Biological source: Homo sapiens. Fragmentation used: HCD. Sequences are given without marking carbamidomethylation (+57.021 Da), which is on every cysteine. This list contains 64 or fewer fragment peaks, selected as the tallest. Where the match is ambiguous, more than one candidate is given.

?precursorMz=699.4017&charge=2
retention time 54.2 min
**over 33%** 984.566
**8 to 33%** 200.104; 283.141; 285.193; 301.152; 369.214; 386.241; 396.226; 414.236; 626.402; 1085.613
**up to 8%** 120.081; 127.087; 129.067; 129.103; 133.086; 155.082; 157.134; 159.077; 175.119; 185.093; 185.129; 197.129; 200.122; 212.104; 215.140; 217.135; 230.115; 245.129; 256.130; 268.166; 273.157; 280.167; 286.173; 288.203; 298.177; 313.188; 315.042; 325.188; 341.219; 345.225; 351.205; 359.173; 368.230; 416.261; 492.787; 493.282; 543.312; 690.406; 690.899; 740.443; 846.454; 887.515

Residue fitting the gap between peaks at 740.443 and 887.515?
gap=147.072; residue=phenylalanine (F); residue mass=147.068

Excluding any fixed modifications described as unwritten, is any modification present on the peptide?
None.

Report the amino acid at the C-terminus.
The residue is arginine (R).

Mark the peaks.
y1 175.119 | y2 288.203 | y3 345.225 | y4 416.261 | y6 626.402 | y7 740.443 | y8 887.515 | y9 984.566 | y9(2+) 492.787 | y10 1085.613 | y10(2+) 543.312 | b2 129.067 | b3 200.104 | b4 313.188 | b5 414.236 | b5-H2O 396.226 | b6-H2O 493.282 | a4 285.193 | a5 386.241 | int AL-CO 157.134 | int AL 185.129 | int LT-H2O 197.129 | int NP 212.104 | int LT 215.140 | int PF-CO 217.135 | int PF 245.129 | int NPL 325.188 | int PFN 359.173 | imm. F 120.081

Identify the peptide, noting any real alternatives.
{"GAALTPFNPLAGLR": 0.99}

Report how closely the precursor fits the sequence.
m/z calculated: 699.3986. Resulting error: +4.4 ppm.